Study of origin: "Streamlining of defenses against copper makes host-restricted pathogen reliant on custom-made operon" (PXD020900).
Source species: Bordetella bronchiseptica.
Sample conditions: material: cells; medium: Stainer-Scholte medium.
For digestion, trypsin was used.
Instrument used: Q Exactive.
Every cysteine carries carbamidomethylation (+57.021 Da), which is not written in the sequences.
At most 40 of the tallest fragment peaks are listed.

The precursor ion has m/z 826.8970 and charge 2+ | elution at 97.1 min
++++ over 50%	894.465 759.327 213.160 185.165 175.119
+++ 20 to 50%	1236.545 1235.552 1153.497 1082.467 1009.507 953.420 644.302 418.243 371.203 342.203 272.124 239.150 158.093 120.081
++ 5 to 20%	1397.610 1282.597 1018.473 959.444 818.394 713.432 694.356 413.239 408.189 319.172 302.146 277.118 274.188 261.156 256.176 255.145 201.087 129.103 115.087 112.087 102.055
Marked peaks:
imm. E 102.055
imm. R-NH3 112.087
imm. F 120.081
y1-NH3+ 158.093
y1+ 175.119
b2-NH3+ 239.150
b2+ 256.176
internal-FE 277.118
y3-NH3+ 302.146
y3+ 319.172
b3+ 371.203
y4+ 418.243
b6+ 644.302
y6+ 694.356
b7+ 759.327
precursor-NH3++ 818.394
y8+ 894.465
b9+ 959.444
y9+ 1009.507
b11+ 1235.552
b11+ 13C 1236.545
y12+ 1282.597
y13+ 1397.610
Match: VRDTGDDTVFEVSGR (confidence 0.99)
Precursor mass error: -0.4 ppm | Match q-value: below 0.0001 | Organism: Bordetella bronchiseptica | Precursor neutral mass: 1651.779 Da | Order taken from the database: V1-R2, T4-D6, T8-V9, F10-E11, S13-G14